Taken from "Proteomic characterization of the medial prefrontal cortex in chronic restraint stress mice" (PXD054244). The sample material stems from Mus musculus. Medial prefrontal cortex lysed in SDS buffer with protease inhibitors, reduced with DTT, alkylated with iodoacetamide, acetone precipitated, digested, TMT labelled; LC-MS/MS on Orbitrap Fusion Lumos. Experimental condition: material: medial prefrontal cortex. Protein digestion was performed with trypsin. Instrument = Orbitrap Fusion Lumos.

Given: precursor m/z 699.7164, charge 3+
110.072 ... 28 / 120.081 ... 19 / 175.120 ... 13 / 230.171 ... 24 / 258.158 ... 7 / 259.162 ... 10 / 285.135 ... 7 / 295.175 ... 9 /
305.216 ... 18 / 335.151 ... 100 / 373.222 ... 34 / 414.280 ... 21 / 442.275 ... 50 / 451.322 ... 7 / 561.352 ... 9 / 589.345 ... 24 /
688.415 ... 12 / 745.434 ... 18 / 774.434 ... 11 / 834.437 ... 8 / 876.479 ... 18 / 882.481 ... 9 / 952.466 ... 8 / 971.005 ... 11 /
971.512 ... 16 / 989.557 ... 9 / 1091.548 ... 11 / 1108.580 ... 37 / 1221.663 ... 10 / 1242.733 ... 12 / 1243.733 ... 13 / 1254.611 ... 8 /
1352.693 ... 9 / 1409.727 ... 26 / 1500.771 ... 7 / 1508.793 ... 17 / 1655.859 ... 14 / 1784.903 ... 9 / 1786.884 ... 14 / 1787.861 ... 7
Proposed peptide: [+304.2071]-HFVGMLPEK[+304.2071]DC[+57.0215]R (near certain, 99%)
Molecular formula: C80[13C]14H151N21[15N]4O24S2
Calculated monoisotopic mass: 2096.1156 Da
Backbone bonds with an ion: 9 of 11
Protein match: Destrin (Dstn, Q9R0P5)
Position in protein: 70-81
Measured neutral mass: 2096.127 Da
Peak assignments: 110.072 H immonium; 120.081 F immonium; 175.120 y_1; 295.175 b_2 2+; 305.216 cleaved tag; 335.151 y_2; 373.222 b_4 2+; 414.280 a_1; 442.275 b_1; 561.352 a_2; 589.345 b_2; 688.415 b_3; 745.434 b_4; 774.434 PEK[+304.2071]D internal; 876.479 b_5; 882.481 y_4; 989.557 b_6; 1091.548 y_6-NH3; 1108.580 y_6; 1221.663 y_7; 1352.693 y_8; 1409.727 y_9; 1508.793 y_10; 1655.859 y_11